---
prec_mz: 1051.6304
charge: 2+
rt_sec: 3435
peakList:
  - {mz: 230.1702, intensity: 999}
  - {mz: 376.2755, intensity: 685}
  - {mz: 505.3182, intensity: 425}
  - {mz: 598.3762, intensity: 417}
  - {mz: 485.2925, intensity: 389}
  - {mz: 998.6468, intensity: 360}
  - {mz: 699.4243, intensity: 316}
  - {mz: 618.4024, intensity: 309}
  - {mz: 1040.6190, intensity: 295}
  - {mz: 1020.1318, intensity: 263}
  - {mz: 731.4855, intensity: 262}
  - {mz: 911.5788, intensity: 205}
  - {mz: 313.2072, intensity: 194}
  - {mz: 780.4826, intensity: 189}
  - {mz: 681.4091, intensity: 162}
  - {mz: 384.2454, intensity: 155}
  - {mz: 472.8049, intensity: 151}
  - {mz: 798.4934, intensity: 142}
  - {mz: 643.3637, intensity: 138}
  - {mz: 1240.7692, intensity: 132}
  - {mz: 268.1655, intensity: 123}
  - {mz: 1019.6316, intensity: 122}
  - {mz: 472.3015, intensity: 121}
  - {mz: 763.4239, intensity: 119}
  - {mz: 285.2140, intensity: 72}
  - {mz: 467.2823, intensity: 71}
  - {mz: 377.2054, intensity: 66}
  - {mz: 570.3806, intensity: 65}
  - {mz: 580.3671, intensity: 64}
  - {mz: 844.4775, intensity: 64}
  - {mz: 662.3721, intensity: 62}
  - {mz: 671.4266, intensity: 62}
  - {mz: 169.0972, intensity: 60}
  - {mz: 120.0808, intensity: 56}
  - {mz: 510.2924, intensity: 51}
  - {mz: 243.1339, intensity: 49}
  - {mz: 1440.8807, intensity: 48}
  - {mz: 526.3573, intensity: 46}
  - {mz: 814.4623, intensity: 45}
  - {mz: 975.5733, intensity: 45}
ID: (tmt)-M(ox)ATLTVLEPAVIIEK(tmt)
Confidence: 99%
PTMs: a TMT 6/10/11-plex tag on the N-terminus, oxidation on M1 and a TMT 6/10/11-plex tag on K15; Elemental formula: C90[13C]8H170N18[15N]2O27S; Calculated monoisotopic mass: 2101.2474 Da; Error: -0.6 ppm; Intensity explained: 79%; Bond coverage: 10 of 14; Precursor neutral mass: 2101.246 Da; Termini: one end was not made by the enzyme; Residues whose order the peaks leave open: A2-L4, P9-V11
Annotated peaks: 376.2755 [y1 +K(tmt)] | 505.3182 [y2 +E] | 618.4024 [y3 +I] | 731.4855 [y4 +I] | 998.6468 [y7 +PAV] | 1240.7692 [y9 +LE] | 1440.8807 [y11 +TV] | 377.2054 [b1 +(tmt)-M(ox)] | 662.3721 [b4 +ATL] | 763.4239 [b5 +T] | 975.5733 [b7 +VL] | 384.2454 [b2-CH4SO] | 485.2925 [b3-CH4SO] | 598.3762 [b4-CH4SO] | 699.4243 [b5-CH4SO] | 798.4934 [b6-CH4SO] | 844.4775 [b6-H2O] | 911.5788 [b7-CH4SO] | 1040.6190 [b8-CH4SO] | 1019.6316 [prec-CH4SO++] | 268.1655 [int. PAV] | 230.1702 [whole tag] | 1020.1318 [prec-CH4SO++ M+1]

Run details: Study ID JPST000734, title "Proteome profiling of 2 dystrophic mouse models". The biological material was derived from Mus musculus. Sample conditions: strain: C57BL/6 background; material: tibialis anterior muscle; health: mixed: healthy and Duchenne muscular dystrophy models; multiplexed genotypes: wild type, mdx, mdx52 (3 mice each); fraction: IEF fraction 59. Digestion of the proteins employed trypsin. Mass spectrometer: Q Exactive. Fragmentation method: HCD.